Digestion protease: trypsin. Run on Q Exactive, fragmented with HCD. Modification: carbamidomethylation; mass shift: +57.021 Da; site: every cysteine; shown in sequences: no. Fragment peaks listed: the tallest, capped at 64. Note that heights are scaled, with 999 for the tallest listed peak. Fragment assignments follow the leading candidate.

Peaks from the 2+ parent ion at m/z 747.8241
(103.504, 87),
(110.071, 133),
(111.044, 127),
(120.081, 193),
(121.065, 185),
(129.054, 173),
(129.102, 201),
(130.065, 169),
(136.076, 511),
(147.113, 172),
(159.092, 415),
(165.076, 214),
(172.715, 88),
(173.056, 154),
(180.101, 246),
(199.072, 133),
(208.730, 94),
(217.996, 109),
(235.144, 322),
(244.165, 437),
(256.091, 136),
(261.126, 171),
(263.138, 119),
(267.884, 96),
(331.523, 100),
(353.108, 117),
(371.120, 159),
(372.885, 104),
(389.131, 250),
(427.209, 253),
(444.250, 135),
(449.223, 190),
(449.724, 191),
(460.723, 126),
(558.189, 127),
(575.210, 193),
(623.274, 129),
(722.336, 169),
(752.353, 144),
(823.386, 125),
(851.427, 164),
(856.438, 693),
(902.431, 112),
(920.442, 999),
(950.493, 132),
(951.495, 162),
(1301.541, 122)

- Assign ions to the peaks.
  920.442,y8
856.438,y8-CH4SO
159.092,Imm-W
389.131,b4
129.102,y1-H2O
575.210,b5
147.113,y1
722.336,y6
371.120,b4-H2O
173.056,b2
256.091,b3-H2O
623.274,y5
460.723,y8++
823.386,y7
902.431,y8-H2O

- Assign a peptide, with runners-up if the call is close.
  1) DGTDWPTVDDM[Oxidation]VK: 99%

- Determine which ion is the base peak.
  m/z 920.442 represents y8, namely the last 8 residues (PTVDDMVK), charge 1+.